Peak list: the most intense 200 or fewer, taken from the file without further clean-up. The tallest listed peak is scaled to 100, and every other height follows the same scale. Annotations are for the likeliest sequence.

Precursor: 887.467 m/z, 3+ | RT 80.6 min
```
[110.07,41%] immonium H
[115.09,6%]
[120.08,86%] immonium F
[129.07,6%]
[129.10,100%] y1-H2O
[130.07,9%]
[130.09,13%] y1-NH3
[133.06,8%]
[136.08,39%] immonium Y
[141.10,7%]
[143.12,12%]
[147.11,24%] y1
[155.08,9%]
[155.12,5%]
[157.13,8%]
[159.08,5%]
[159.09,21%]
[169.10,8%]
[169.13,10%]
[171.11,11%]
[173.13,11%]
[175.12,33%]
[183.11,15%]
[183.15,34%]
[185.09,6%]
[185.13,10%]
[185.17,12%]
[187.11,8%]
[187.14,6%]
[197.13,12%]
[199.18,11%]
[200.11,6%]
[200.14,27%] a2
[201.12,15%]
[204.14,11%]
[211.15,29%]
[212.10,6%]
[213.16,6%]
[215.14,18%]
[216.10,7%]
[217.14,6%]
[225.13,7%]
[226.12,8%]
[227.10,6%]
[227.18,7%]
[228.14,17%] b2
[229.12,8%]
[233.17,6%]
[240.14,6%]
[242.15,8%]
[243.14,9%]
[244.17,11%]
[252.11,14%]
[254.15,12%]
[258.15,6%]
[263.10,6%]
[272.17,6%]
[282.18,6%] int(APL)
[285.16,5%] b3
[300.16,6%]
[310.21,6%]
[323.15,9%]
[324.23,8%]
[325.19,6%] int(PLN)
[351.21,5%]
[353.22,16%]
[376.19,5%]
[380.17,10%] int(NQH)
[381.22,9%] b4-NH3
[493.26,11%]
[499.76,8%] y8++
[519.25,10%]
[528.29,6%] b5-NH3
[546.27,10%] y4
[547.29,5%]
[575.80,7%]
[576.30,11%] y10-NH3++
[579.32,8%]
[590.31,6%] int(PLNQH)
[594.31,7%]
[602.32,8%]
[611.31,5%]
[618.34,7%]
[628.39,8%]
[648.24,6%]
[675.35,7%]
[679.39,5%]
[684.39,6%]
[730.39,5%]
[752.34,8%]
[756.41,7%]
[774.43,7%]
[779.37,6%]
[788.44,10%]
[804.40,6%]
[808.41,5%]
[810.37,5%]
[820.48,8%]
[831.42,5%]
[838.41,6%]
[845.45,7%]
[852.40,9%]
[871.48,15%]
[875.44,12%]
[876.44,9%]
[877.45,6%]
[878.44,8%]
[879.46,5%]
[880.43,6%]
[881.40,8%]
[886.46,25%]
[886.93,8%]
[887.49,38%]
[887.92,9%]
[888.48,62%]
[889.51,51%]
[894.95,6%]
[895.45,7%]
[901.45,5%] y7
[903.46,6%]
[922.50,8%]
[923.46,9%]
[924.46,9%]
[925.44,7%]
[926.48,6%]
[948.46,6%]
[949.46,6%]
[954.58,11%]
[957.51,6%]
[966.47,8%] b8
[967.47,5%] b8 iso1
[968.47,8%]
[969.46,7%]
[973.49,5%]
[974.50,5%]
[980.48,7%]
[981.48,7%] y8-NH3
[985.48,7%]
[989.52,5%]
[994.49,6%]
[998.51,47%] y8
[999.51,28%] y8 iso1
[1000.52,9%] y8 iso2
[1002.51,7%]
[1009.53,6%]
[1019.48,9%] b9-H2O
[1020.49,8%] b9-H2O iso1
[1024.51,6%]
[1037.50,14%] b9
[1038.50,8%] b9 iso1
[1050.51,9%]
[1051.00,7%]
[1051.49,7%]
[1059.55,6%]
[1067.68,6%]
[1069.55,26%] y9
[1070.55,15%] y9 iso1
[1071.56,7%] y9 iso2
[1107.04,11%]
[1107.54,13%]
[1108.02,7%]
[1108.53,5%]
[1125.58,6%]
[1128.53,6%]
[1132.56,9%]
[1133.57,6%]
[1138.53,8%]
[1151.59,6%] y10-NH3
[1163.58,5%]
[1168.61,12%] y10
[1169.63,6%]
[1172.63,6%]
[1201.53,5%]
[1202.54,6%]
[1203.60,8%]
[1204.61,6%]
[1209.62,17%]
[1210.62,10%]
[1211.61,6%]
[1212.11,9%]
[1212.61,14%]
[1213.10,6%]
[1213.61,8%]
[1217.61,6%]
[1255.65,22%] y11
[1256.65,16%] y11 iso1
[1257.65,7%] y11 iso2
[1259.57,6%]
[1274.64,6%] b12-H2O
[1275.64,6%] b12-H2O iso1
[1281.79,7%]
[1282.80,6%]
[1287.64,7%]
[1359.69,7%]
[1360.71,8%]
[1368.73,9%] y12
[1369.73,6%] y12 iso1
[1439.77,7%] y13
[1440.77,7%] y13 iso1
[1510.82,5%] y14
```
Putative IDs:
1) QVGLFYEEALAALSVAPLNQHFDK (0.90)
Elemental formula: C123H186N30O36 | Theoretical neutral mass: 2659.3646 Da | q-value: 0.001 | Order not shown by the fragments: Q1-V2, L4-E8, L18-Q20, H21-D23

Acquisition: Proteolytic enzyme: trypsin. Note that fragmentation was by HCD.